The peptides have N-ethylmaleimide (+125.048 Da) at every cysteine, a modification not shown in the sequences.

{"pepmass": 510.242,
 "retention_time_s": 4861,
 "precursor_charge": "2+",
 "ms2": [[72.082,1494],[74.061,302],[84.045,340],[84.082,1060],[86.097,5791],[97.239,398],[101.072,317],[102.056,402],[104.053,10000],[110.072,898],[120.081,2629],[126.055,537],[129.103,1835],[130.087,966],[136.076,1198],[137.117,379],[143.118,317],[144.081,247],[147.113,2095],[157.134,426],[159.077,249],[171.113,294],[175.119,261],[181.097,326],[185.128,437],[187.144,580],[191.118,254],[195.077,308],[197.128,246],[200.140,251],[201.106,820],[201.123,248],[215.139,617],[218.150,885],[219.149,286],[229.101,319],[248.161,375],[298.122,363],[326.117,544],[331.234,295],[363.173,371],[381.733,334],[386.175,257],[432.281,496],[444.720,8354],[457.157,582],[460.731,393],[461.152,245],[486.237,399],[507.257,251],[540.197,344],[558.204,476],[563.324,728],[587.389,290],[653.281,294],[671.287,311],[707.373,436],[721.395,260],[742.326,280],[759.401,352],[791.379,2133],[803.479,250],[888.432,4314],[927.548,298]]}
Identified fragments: 104.053: imm. M, 444.720: y7++, 86.097: imm. L/I, 888.432: y7, 791.379: y6, 147.113: y1, 129.103: y1-H2O, 84.082: imm. K-NH3, 130.087: y1-NH3, 218.150: y2, 201.106: a2, 563.324: y5, 215.139: internal TI, 457.157: b3, 187.144: internal TI-CO, 326.117: internal PC, 432.281: y4, 558.204: internal PCMT, 185.128: internal IA, 157.134: internal IA-CO, 298.122: internal PC-CO, 229.101: b2, 671.287: internal PCMTI, 74.061: imm. T, 331.234: y3, 742.326: internal PCMTIA, 200.140: y2-H2O, 201.123: y2-NH3, 197.128: internal TI-H2O, 461.152: internal CMT
Best candidate: MPCMTIAK (0.99)
Mods: only the fixed ones; Elemental formula: C43H74N10O12S3; Theoretical neutral mass: 1018.4650 Da; Bonds covered: 7 of 7; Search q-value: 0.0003; Species: Drosophila melanogaster; Precursor neutral mass: 1018.469 Da; Residues whose order the peaks leave open: none

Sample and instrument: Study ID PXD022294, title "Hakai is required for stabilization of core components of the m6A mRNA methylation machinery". This one is from Drosophila melanogaster. The sample: strain: S2R+; material: cells; silac mix: Hakai knockdown (heavy) vs lacZ control knockdown (light), forward. Enzyme used for proteolysis: trypsin. Tandem mass spectra were obtained on Q Exactive Plus by means of HCD fragmentation.